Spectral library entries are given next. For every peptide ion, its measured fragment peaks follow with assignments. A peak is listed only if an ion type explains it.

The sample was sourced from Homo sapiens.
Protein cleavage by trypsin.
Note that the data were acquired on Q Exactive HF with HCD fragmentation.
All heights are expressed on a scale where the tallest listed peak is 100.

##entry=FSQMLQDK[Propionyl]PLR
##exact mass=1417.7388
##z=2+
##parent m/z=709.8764
          mz    INTENSITY   annotation
======================================
     101.072           81       imm(Q)
     104.054           12       imm(M)
     120.081           74       imm(F)
     175.119           92           y1
     345.155           28       b3-H2O
     347.140           13 internal-SQM
     363.166           29           b3
     385.256           57           y3
     569.378           69           y4
     684.408           54           y5
     812.465           83           y6
     925.547          100           y7
    1056.591           63           y8
$$$$
Certainty: strong, 90%